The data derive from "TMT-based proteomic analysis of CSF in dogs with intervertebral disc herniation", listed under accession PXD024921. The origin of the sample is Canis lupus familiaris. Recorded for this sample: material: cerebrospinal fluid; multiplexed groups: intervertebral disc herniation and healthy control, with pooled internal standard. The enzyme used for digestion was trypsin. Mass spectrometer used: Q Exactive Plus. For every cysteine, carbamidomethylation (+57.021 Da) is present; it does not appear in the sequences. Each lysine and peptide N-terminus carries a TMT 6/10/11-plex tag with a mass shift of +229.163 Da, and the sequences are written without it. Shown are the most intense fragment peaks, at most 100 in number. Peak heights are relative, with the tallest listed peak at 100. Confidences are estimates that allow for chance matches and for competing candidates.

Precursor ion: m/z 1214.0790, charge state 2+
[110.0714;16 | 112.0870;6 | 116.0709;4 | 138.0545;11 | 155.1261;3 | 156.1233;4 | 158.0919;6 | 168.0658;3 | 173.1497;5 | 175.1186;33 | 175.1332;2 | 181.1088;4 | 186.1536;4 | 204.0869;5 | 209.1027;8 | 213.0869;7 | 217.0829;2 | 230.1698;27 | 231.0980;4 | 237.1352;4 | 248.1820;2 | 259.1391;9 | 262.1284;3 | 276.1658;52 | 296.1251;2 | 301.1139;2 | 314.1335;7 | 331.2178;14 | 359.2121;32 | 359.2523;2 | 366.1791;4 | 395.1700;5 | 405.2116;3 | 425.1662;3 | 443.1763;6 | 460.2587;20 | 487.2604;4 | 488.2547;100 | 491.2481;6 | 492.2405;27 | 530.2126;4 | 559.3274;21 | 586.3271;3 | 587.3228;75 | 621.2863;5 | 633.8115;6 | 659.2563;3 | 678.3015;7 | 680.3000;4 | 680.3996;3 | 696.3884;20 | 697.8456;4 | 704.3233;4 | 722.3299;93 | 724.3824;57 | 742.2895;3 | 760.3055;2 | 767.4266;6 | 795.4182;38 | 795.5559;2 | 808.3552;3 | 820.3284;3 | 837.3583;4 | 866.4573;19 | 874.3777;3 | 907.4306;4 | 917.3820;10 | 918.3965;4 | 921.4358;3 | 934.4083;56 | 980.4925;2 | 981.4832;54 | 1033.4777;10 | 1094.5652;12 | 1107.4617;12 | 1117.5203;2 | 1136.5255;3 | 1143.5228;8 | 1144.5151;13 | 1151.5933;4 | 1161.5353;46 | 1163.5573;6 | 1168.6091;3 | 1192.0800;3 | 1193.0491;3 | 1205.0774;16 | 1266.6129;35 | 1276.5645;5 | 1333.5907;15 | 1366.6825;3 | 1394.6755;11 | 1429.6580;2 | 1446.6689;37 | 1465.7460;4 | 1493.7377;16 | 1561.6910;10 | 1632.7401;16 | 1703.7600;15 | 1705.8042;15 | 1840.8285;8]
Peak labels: 488.2547 = b2, 722.3299 = y6, 587.3228 = b3, 724.3824 = b4, 934.4083 = y8, 981.4832 = b7, 276.1658 = y2, 1161.5353 = y10, 795.4182 = b5, 1446.6689 = y13, 1266.6129 = b10, 175.1186 = y1, 359.2121 = b1, 230.1698 = tag ion, 492.2405 = y4, 559.3274 = a3, 696.3884 = a4, 460.2587 = a2, 866.4573 = b6, 110.0714 = immonium H, 1205.0774 = p-H2O 2+, 1632.7401 = y15, 1493.7377 = b12, 1333.5907 = y12, 1703.7600 = y16, 331.2178 = a1, 1144.5151 = y10-NH3, 1094.5652 = b8, 1394.6755 = b11, 1033.4777 = y9, 1561.6910 = y14, 917.3820 = y8-NH3, 259.1391 = y2-NH3, 1840.8285 = y17, 209.1027 = internal HA, 1143.5228 = y10-H2O, 314.1335 = internal PDT, 213.0869 = internal PD, 767.4266 = a5, 633.8115 = b10 2+, 112.0870 = immonium R-NH3, 443.1763 = internal PDTE, 158.0919 = y1-NH3, 395.1700 = internal HAAD, 621.2863 = y5, 1276.5645 = y11, 231.0980 = internal TE, 181.1088 = internal HA-CO, 1151.5933 = b9, 1465.7460 = a12, 697.8456 = b11 2+, 366.1791 = internal EVH, 237.1352 = internal VH, 530.2126 = internal PDTES, 704.3233 = y6-H2O, 837.3583 = y7, 808.3552 = y15-NH3 2+, 820.3284 = y7-NH3, 1366.6825 = a11, 405.2116 = y3, 301.1139 = internal GDQ, 217.0829 = internal DT, 296.1251 = internal PDT-H2O
Peptide call: EEVHAADLGDQVPDTESETR (99%)
Mods: only the fixed ones; Molecular formula: C97[13C]4H160N27[15N]O41; Precursor mass error: +1.4 ppm; Intensity explained: 88%; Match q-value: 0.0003; Organism: Canis lupus; Stretches of unproven order: none